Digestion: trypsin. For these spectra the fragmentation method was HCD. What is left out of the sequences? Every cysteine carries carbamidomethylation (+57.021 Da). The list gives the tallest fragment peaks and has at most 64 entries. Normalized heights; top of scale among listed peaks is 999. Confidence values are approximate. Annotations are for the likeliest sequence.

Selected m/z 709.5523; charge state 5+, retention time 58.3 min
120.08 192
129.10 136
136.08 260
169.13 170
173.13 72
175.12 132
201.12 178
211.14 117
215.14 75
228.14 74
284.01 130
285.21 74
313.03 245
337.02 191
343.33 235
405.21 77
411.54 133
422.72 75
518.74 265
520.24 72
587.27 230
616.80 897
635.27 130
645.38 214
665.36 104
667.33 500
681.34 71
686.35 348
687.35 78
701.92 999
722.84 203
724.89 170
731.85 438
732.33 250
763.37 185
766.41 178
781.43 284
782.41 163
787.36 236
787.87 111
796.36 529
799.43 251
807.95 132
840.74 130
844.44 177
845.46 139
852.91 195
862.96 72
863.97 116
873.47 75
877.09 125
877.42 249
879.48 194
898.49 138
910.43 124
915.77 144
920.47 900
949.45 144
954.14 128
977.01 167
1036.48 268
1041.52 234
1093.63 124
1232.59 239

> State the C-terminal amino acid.
Arginine (R)

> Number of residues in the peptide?
A total of 30 residues.

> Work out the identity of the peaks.
175.12 [y1 +R] | 405.21 [y3 +TE] | 520.24 [y4 +D] | 635.27 [y5 +D] | 763.37 [y6 +K] | 949.45 [y7 +W] | 1036.48 [y8 +S] | 518.74 [y8 2+] | 1232.59 [y10 +PV] | 616.80 [y10 2+] | 411.54 [y10 3+] | 667.33 [y11 2+ +T] | 731.85 [y12 2+ +E] | 796.36 [y13 2+ +E] | 852.91 [y14 2+ +L] | 910.43 [y15 2+ +D] | 915.77 [y23 3+] | 587.27 [b5] | 686.35 [b6 +V] | 799.43 [b7 +I] | 898.49 [b8 +V] | 724.89 [b13 2+] | 781.43 [b14 2+ +L] | 862.96 [b15 2+ +Y] | 920.47 [b16 2+ +D] | 977.01 [b17 2+ +L] | 1041.52 [b18 2+ +E] | 722.84 [y12-H2O 2+] | 787.36 [y13-H2O 2+] | 787.87 [y13-NH3 2+] | 782.41 [b7-NH3] | 228.14 [int. QV] | 136.08 [immonium Y]

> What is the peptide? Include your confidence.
{"DKSQQVIVQGVHELYDLEETPVSWKDDTER": "firm"}

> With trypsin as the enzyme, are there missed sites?
2, on the C-terminal side of K2 and K25.